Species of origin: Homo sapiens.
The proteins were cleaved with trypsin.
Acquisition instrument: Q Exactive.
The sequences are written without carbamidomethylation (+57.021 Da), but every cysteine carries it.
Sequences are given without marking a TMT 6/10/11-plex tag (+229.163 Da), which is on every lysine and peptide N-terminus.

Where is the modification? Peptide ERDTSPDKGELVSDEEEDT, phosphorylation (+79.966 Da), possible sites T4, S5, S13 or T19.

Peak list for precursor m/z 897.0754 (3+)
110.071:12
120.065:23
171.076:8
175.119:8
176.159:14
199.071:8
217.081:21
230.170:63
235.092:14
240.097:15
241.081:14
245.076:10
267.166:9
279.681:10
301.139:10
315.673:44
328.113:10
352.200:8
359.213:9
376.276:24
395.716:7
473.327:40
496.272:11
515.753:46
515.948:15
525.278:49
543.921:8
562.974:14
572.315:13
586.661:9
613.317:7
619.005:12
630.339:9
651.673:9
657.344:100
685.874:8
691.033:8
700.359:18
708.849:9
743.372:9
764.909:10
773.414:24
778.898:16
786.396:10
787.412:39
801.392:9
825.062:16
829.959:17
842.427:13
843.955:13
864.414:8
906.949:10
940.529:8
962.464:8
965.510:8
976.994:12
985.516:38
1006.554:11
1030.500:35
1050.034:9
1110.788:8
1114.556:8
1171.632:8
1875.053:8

Judged by y1 at 120.065, y2 at 235.092 and b13²⁺ at 976.994, the fit is to S13 and not to T19. The assignment to S13 agrees with b7²⁺ at 515.753, b10²⁺ at 787.412 and b7 at 1030.500, while the assignment to S5 does not. The ion evidence from b7²⁺ at 515.753, b10²⁺ at 787.412 and b7 at 1030.500 matches a modified S13 and not a modification on T4. S13 bears the modification, and the peptide is ERDTSPDKGELVS(ph)DEEEDT.

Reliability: very strong, 99%
Assignments:
* 230.170 = intact tag
* 515.753 = b7²⁺
* 315.673 = b3²⁺
* 787.412 = b10²⁺
* 985.516 = b14-H3PO4²⁺
* 1030.500 = b7
* 120.065 = y1
* 217.081 = y2-H2O
* 778.898 = b10-NH3²⁺
* 235.092 = y2
* 843.955 = b11²⁺
* 976.994 = b13²⁺
* 801.392 = b5-NH3
* 359.213 = b1
* 1050.034 = b15-H3PO4²⁺
* 630.339 = b3
* 864.414 = prec-H3PO4³⁺
* 1114.556 = b16-H3PO4²⁺
* 685.874 = b8-NH3²⁺
* 613.317 = b3-NH3